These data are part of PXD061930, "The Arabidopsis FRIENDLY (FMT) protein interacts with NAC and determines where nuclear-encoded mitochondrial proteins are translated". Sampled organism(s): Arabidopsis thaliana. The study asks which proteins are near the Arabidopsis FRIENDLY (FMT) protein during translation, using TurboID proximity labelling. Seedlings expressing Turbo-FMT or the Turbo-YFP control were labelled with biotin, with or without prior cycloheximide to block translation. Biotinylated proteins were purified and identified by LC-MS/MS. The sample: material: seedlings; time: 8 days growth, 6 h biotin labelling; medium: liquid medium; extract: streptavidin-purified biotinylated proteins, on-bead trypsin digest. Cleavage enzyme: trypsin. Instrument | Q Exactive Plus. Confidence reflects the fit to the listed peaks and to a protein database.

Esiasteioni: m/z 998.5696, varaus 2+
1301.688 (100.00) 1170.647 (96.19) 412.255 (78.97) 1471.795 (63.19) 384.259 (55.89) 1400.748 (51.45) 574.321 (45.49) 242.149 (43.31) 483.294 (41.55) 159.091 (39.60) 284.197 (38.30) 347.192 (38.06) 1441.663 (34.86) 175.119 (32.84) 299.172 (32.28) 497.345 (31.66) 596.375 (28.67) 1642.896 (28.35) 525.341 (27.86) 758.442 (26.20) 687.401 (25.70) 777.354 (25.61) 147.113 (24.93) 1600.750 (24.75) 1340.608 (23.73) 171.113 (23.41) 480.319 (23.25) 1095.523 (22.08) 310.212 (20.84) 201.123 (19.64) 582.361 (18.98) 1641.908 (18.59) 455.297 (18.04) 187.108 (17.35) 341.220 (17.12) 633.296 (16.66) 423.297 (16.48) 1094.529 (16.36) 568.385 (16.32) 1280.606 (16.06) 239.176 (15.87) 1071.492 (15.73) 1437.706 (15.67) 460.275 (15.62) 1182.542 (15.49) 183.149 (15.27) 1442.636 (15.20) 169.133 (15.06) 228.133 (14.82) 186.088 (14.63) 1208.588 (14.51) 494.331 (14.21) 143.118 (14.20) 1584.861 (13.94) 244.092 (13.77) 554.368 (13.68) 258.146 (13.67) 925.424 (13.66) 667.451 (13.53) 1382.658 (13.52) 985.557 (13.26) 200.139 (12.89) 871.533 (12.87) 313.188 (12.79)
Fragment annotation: 143.118 (a2), 147.113 (y1), 171.113 (b2), 186.088 (int(GQ)), 200.139 (int(NL-CO)), 228.133 (int(NL)), 242.149 (int(GLA)), 258.146 (y2-H2O), 284.197 (b3), 299.172 (int(NLA)), 313.188 (int(AGLA)), 341.220 (int(LNI)), 347.192 (y3), 384.259 (a5), 412.255 (b5), 460.275 (y4), 497.345 (a6), 525.341 (b6), 568.385 (a7), 574.321 (y5), 596.375 (b7), 687.401 (y6), 758.442 (y7), 871.533 (y8), 985.557 (y9), 1170.647 (y11), 1301.688 (y12), 1400.748 (y13), 1471.795 (y14), 1584.861 (y15), 1641.908 (y16)
Interpretation: IGLAGLAVMGQNLALNIAEK (99%)
Modifications: none; Error: +3.0 ppm; Bond coverage: 16 of 19; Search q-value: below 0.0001; Precursor neutral mass: 1995.125 Da